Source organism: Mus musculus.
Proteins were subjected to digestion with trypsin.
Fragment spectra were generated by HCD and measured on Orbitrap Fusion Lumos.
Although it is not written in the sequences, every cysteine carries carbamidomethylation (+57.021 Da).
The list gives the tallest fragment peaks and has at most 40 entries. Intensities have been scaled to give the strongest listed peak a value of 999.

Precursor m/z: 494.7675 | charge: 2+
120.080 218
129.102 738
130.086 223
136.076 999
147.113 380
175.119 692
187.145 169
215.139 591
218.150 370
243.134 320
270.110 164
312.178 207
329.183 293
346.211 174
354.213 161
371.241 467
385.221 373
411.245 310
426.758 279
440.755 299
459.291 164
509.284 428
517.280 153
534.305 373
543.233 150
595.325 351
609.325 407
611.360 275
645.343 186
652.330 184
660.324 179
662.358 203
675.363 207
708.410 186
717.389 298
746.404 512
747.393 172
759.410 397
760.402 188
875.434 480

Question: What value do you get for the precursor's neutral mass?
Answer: (m/z − 1.00728) × 2 = 987.520 Da.

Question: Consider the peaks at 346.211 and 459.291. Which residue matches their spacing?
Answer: That is a gap of 113.080, so it matches leucine or isoleucine (L/I) (residue mass 113.084).

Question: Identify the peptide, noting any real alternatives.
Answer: IEASEIQAK (confidence 99%)

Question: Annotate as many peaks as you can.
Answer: y1 at 147.11 | y2 at 218.15 | y3 at 346.21 | y4 at 459.29 | y6 at 675.36 | y7 at 746.40 | y8 at 875.43 | b2 at 243.13 | y1-H2O at 129.10 | y1-NH3 at 130.09 | y3-NH3 at 329.18 | a2 at 215.14

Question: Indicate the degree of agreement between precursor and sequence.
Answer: Taking 494.7691 as the calculated m/z, the error equals -3.3 ppm.

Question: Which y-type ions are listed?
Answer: y1, y2, y3, y4, y6, y7 and y8.

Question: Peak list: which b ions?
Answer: b2.